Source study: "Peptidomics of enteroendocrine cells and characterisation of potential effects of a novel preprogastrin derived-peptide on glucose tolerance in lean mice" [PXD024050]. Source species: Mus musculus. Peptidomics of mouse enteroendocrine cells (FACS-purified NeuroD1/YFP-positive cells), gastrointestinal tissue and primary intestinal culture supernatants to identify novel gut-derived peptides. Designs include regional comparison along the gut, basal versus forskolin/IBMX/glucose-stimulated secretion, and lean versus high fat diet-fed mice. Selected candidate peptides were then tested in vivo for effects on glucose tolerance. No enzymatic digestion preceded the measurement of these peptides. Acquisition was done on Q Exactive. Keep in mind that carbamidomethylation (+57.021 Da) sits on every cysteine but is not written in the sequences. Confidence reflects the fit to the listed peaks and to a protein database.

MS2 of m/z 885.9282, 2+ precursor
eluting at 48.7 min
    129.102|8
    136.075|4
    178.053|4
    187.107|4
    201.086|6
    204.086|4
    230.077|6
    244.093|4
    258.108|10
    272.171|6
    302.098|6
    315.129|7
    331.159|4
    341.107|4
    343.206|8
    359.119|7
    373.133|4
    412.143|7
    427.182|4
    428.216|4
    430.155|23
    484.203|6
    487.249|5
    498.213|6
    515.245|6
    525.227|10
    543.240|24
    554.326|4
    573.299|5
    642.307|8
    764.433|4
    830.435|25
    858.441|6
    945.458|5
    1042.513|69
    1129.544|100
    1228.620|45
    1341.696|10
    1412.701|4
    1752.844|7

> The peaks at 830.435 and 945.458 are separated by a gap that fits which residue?
Subtraction gives 115.023, which matches the residue mass of aspartate (D) (115.027).

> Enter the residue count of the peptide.
Length: 18 residues.

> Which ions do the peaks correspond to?
272.171,y2
343.206,y3
573.299,y5
830.435,y8
945.458,y9
1042.513,y10
1129.544,y11
1228.620,y12
1341.696,y13
230.077,b3
359.119,b4
430.155,b5
543.240,b6
642.307,b7
341.107,b4-H2O
412.143,b5-H2O
525.227,b6-H2O
515.245,a6
187.107,internal VS
201.086,internal EA
244.093,internal GGE
258.108,internal GEA
315.129,internal GGEA

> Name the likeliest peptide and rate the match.
  DGGEALVSPDGTVTEAPR (confidence 99%)

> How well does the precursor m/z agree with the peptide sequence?
Computed m/z 885.9289, giving -0.7 ppm error.

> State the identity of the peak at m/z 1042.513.
Ion: y10. m/z: 1042.513. Corresponds to the last 10 residues (PDGTVTEAPR), charge 1+.

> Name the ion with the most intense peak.
Ion: y11. m/z: 1129.544. Corresponds to the last 11 residues (SPDGTVTEAPR), charge 1+.